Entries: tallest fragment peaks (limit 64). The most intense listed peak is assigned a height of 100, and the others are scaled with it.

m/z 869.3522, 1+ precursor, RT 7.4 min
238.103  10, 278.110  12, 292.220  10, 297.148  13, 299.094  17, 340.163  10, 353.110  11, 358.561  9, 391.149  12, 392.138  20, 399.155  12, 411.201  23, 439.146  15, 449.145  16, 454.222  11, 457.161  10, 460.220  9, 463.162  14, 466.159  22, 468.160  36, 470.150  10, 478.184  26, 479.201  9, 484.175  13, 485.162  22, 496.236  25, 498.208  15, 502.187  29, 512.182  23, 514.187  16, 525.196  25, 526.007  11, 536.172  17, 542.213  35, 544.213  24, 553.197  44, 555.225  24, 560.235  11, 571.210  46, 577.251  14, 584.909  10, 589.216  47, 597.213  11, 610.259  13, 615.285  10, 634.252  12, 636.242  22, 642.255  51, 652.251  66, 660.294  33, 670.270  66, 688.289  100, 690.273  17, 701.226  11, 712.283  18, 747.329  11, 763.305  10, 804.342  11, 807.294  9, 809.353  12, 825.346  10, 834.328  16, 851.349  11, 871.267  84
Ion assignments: [(496.24, "y4"), (502.19, "b6"), (589.22, "b7 +S"), (688.29, "b8 +V"), (479.20, "y4-NH3"), (299.09, "b4-H2O"), (484.18, "b6-H2O"), (485.16, "b6-NH3"), (571.21, "b7-H2O"), (670.27, "b8-H2O"), (660.29, "a8"), (851.35, "precursor-H2O")]
Peptide matches:
1. GSDGGQSVY, probability 80%
2. GDNSQSVY, probability 20%
The fragments do not clearly separate these candidates.
Precursor neutral mass: 868.345 Da

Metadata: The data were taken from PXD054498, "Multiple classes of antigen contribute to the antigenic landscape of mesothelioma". The sample under study is from Homo sapiens. The sample: material: pleural effusion cells; clinical group: epithelioid malignant pleural mesothelioma; extract: HLA class I peptides (W6/32 immunoprecipitation). Sample preparation did not include digestion with a protease. Data acquired on Bruker Daltonics timsTOF series.